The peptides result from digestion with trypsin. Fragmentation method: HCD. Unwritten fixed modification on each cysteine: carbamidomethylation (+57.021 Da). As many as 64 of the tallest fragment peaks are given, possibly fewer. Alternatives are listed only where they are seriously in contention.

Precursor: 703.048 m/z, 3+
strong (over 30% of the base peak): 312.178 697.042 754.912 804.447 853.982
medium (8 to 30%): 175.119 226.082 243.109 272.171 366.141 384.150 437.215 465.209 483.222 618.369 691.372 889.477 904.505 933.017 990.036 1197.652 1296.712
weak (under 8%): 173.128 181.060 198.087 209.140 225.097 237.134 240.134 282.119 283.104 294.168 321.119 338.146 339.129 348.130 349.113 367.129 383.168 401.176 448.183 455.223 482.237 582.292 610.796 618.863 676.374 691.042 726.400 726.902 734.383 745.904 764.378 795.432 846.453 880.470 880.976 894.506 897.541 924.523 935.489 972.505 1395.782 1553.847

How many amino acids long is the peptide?
19 residues in total.

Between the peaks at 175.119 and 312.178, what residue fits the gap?
Observed 137.059, residue mass 137.059, matched to histidine (H).

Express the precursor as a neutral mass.
2106.122 Da, from (m/z − 1.00728) × 3.

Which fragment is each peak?
y1	175.119
y2	312.178
y10++	618.369
y12++	726.400
y13++	754.912
y14++	804.447
y15++	853.982
y16++	904.505
y17++	933.017
y18++	990.036
b2	243.109
b4	401.176
y2-H2O	294.168
y13-H2O++	745.904
b2-H2O	225.097
b2-NH3	226.082
b3-H2O	282.119
b3-NH3	283.104
b4-H2O	383.168
b4-NH3	384.150
b5-H2O	482.237
b5-NH3	483.222
b6-NH3	582.292
b17-H2O++	889.477
p-H2O+++	697.042
y12++ 13C	726.902

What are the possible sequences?
QNGTVVGTDIAELLLRDHR (near certain)